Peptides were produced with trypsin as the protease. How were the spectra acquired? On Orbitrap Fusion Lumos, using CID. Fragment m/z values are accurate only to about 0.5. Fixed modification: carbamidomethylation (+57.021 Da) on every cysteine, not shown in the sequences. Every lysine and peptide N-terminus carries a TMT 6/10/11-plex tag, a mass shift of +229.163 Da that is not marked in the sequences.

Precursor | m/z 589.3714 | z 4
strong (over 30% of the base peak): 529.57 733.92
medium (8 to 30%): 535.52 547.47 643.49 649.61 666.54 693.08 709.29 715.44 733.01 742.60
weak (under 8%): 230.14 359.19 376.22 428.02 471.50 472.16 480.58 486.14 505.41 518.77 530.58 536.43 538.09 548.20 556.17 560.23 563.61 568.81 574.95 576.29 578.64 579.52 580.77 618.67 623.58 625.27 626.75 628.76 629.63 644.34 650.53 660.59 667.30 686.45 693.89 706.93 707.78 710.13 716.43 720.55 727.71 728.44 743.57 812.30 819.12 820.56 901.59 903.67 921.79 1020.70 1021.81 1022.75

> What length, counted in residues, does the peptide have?
14 amino acid residues.

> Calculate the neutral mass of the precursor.
2353.456 Da, the result of (m/z minus 1.00728) times 4.

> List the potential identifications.
ELLKDVEVVRPLEK
Match probability: 99%

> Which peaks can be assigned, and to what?
733.92: b9-H2O^2 or b9-NH3^2, 529.57: b5^2, 649.61: y9^2, 643.49: b7^2, 666.54: y13^3, 547.47: b10^3, 715.44: y4, 535.52: y7^2, 693.08: b8^2, 742.60: b9^2, 716.43: y4+i, 376.22: y1, 472.16: b2, 505.41: y2, 706.93: y10^2

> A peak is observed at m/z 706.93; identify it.
The peak at m/z 706.93 is assigned to y10^2, which represents the last 10 residues (DVEVVRPLEK), charge 2+.

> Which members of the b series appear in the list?
b2, b5, b7, b8, b9 and b10.